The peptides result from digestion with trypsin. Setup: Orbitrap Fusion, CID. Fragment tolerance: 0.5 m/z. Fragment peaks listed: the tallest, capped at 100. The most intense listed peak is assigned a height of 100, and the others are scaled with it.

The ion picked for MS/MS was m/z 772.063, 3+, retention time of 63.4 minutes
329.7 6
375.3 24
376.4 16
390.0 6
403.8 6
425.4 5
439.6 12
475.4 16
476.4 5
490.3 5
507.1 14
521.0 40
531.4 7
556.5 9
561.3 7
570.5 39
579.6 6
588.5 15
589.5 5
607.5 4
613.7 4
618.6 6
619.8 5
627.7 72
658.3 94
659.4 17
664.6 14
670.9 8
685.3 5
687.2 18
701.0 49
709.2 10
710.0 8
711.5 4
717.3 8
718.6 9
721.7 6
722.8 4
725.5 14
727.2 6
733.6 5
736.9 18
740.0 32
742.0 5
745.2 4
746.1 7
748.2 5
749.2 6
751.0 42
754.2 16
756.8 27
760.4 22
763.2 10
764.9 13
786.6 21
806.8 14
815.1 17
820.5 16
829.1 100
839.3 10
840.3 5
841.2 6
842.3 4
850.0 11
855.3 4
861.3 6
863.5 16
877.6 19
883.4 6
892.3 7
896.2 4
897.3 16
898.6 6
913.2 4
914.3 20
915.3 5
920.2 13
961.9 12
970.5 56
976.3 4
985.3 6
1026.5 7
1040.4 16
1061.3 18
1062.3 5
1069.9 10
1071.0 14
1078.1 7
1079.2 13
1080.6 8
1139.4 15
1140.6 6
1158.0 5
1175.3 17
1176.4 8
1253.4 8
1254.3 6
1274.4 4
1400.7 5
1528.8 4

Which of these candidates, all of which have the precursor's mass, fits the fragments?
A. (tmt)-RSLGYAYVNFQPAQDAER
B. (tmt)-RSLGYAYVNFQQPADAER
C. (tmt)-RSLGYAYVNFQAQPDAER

B fits best. Ion types: b and y; matched: 27 for A, 30 for B and 26 for C.

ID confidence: 99%
Labelled peaks: 375.3 [y3], 490.3 [y4], 561.3 [y5], 658.3 [y6], 329.7 [y6^2], 786.6 [y7], 914.3 [y8], 1061.3 [y9], 531.4 [y9^2], 1175.3 [y10], 588.5 [y10^2], 1274.4 [y11], 403.8 [b5^2], 439.6 [b6^2], 1040.4 [b7], 521.0 [b7^2], 1139.4 [b8], 570.5 [b8^2], 1253.4 [b9], 627.7 [b9^2], 1400.7 [b10], 701.0 [b10^2], 1528.8 [b11], 764.9 [b11^2], 829.1 [b12^2], 970.5 [b15^2], 1071.0 [b17^2], 897.3 [y8-NH3], 877.6 [b13^2 or b6], 659.4 [y6 13C], 915.3 [y8 13C], 1062.3 [y9 13C], 1140.6 [b8 13C], 1176.4 [y10 13C], 1254.3 [b9 13C]